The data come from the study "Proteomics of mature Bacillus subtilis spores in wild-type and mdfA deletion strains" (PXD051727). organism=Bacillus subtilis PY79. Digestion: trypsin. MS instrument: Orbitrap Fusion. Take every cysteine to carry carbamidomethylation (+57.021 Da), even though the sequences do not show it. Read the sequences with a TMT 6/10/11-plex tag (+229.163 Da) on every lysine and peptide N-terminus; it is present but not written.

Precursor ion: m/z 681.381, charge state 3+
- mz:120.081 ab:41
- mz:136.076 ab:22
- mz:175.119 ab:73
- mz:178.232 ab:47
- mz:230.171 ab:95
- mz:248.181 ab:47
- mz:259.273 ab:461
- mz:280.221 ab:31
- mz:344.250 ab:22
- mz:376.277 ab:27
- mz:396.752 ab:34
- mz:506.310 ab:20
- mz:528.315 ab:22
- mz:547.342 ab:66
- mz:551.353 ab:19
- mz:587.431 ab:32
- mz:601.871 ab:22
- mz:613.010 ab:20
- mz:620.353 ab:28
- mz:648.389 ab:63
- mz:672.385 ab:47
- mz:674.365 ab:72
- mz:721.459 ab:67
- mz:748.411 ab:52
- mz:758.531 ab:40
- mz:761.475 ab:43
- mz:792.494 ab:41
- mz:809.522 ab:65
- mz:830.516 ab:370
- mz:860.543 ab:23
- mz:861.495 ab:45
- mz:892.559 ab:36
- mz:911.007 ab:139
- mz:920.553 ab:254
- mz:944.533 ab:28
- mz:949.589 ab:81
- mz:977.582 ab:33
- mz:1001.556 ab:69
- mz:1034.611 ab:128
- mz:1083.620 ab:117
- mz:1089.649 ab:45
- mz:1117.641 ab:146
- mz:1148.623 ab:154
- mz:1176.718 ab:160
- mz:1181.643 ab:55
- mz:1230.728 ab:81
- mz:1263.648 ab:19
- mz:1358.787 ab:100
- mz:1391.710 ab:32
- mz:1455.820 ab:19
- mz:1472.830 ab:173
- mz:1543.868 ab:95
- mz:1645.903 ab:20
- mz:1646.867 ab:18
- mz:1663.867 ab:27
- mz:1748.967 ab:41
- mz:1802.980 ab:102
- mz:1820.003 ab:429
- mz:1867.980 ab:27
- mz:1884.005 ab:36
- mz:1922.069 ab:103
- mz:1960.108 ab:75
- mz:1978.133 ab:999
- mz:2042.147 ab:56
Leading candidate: KQDFGM(+15.99)IQNAFIR
Confidence: 0.99
PTMs: oxidation on M6 | Formula: C86[13C]8H150N22[15N]2O24S | Calculated monoisotopic mass: 2041.1185 Da | Source protein: Stress response protein SCP2 (yceC, P81100) | Observed mass: 2041.121 Da
Matched peaks:
- mz:120.081 ab:41 = imm(F)
- mz:136.076 ab:22 = unknown
- mz:175.119 ab:73 = y1
- mz:178.232 ab:47 = unknown
- mz:230.171 ab:95 = intact tag
- mz:248.181 ab:47 = unknown
- mz:259.273 ab:461 = unknown
- mz:280.221 ab:31 = unknown
- mz:344.250 ab:22 = unknown
- mz:376.277 ab:27 = unknown
- mz:396.752 ab:34 = unknown
- mz:506.310 ab:20 = y4
- mz:528.315 ab:22 = unknown
- mz:547.342 ab:66 = unknown
- mz:551.353 ab:19 = unknown
- mz:587.431 ab:32 = b1
- mz:601.871 ab:22 = unknown
- mz:613.010 ab:20 = unknown
- mz:620.353 ab:28 = y5
- mz:648.389 ab:63 = unknown
- mz:672.385 ab:47 = unknown
- mz:674.365 ab:72 = unknown
- mz:721.459 ab:67 = unknown
- mz:748.411 ab:52 = y6
- mz:758.531 ab:40 = unknown
- mz:761.475 ab:43 = unknown
- mz:792.494 ab:41 = unknown
- mz:809.522 ab:65 = unknown
- mz:830.516 ab:370 = b3
- mz:860.543 ab:23 = unknown
- mz:861.495 ab:45 = y7
- mz:892.559 ab:36 = unknown
- mz:911.007 ab:139 = unknown
- mz:920.553 ab:254 = unknown
- mz:944.533 ab:28 = y8-CH4SO
- mz:949.589 ab:81 = a4
- mz:977.582 ab:33 = b4
- mz:1001.556 ab:69 = y9-CH4SO
- mz:1034.611 ab:128 = b5
- mz:1083.620 ab:117 = unknown
- mz:1089.649 ab:45 = unknown
- mz:1117.641 ab:146 = b6-CH4SO
- mz:1148.623 ab:154 = y10-CH4SO
- mz:1176.718 ab:160 = unknown
- mz:1181.643 ab:55 = b6
- mz:1230.728 ab:81 = b7-CH4SO
- mz:1263.648 ab:19 = y11-CH4SO
- mz:1358.787 ab:100 = b8-CH4SO
- mz:1391.710 ab:32 = y12-CH4SO
- mz:1455.820 ab:19 = unknown
- mz:1472.830 ab:173 = b9-CH4SO
- mz:1543.868 ab:95 = b10-CH4SO
- mz:1645.903 ab:20 = unknown
- mz:1646.867 ab:18 = unknown
- mz:1663.867 ab:27 = unknown
- mz:1748.967 ab:41 = unknown
- mz:1802.980 ab:102 = unknown
- mz:1820.003 ab:429 = unknown
- mz:1867.980 ab:27 = unknown
- mz:1884.005 ab:36 = unknown
- mz:1922.069 ab:103 = unknown
- mz:1960.108 ab:75 = unknown
- mz:1978.133 ab:999 = unknown
- mz:2042.147 ab:56 = unknown